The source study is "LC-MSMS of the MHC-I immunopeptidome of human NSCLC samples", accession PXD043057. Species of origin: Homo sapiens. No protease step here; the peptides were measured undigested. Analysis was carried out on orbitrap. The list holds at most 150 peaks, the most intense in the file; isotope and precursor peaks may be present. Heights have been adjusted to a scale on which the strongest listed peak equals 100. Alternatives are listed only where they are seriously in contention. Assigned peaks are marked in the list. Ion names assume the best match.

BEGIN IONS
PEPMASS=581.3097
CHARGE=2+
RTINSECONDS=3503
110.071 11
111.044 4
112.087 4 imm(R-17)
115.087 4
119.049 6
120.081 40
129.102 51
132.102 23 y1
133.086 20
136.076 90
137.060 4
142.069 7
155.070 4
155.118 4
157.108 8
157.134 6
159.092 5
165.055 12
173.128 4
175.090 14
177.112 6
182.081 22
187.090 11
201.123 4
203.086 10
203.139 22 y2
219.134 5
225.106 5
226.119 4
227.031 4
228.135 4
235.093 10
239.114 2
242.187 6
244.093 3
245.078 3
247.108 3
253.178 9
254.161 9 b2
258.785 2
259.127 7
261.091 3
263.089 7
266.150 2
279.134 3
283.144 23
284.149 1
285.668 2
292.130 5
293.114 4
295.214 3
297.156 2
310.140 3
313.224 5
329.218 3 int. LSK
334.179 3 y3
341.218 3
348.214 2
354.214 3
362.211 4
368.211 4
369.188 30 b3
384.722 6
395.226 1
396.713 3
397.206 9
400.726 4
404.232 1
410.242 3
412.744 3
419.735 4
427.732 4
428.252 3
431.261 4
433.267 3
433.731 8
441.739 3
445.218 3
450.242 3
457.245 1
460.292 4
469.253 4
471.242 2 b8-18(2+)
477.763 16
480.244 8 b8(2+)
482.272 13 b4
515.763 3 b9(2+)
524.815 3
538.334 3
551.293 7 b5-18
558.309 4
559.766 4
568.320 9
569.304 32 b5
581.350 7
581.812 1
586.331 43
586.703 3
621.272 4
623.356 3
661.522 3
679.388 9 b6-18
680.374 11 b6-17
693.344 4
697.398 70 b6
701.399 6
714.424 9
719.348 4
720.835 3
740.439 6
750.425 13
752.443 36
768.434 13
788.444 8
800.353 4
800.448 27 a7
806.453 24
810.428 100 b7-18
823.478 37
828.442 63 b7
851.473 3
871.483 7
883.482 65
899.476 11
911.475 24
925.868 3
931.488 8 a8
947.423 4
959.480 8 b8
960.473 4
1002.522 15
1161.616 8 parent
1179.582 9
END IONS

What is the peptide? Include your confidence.
1) RPDLSKMMAL - 0.99